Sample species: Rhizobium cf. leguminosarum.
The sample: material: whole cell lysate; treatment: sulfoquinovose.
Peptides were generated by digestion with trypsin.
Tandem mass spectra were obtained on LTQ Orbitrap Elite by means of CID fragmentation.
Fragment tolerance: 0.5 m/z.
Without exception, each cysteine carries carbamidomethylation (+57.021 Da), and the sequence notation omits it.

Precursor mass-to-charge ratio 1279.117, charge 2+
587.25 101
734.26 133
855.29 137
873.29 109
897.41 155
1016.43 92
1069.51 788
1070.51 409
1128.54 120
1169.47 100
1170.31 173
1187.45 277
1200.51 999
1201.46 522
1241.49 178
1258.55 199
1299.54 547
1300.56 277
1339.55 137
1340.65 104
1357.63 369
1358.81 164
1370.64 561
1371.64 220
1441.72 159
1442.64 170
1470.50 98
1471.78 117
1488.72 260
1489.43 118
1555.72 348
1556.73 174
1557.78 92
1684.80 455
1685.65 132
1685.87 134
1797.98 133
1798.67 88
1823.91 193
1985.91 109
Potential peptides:
1) VLTEEGMIENAAVMGDYFLEGLR, 0.50
2) VLTEEGMIENAAVMGDYFIEGLR, 0.50
Leucine and isoleucine cannot be told apart here.
Observed mass: 2556.219 Da
What each peak is (top candidate):
587.25 101 y5
734.26 133 y6
855.29 137 b8-18
873.29 109 b8
897.41 155 y7
1016.43 92 unknown
1069.51 788 y9
1070.51 409 y9 iso1
1128.54 120 unknown
1169.47 100 b11-18
1170.31 173 unknown
1187.45 277 b11
1200.51 999 y10
1201.46 522 y10 iso1
1241.49 178 b12-17
1258.55 199 b12
1299.54 547 y11
1300.56 277 y11 iso1
1339.55 137 b13-18
1340.65 104 unknown
1357.63 369 b13
1358.81 164 b13 iso1
1370.64 561 y12
1371.64 220 y12 iso1
1441.72 159 y13
1442.64 170 y13 iso1
1470.50 98 unknown
1471.78 117 unknown
1488.72 260 b14
1489.43 118 unknown
1555.72 348 y14
1556.73 174 y14 iso1
1557.78 92 unknown
1684.80 455 y15
1685.65 132 y15 iso1
1685.87 134 unknown
1797.98 133 y16
1798.67 88 unknown
1823.91 193 b17
1985.91 109 y18